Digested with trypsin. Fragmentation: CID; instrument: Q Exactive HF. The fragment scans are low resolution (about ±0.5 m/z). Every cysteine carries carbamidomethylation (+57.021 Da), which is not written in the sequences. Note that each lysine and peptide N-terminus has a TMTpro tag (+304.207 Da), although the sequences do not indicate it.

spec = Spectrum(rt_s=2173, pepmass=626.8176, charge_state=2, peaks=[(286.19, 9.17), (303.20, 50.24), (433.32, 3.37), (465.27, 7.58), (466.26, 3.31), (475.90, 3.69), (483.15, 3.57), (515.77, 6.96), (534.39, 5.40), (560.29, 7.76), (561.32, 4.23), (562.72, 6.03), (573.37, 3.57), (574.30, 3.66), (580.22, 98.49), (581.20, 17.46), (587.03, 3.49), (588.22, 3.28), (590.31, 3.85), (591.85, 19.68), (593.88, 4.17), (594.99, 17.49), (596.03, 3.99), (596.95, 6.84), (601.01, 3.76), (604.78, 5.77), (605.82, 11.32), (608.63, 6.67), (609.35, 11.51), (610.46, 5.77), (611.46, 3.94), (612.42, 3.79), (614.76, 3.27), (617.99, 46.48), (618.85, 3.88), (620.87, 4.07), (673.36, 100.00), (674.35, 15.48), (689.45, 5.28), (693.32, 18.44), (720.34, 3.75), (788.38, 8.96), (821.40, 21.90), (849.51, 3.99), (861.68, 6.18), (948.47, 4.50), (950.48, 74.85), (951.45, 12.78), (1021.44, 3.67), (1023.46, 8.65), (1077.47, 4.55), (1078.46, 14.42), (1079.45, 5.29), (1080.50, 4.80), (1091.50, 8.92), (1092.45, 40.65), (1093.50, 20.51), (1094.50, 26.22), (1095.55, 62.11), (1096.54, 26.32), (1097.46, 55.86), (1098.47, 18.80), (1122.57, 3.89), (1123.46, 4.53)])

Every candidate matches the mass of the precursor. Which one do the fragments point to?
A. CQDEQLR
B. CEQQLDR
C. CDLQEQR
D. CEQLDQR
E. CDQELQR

The answer is C.

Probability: 99%
Peak labels: y2 at 303.20 | y4 at 560.29 | y5 at 673.36 | y6 at 788.38 | b1 at 465.27 | b2 at 580.22 | b3 at 693.32 | b4 at 821.40 | b5 at 950.48 | b6 at 1078.46 | y2-NH3 at 286.19 | precursor-H2O^2 at 617.99 | b2 iso1 at 581.20 | y5 iso1 at 674.35 | b5 iso1 at 951.45 | b6 iso1 at 1079.45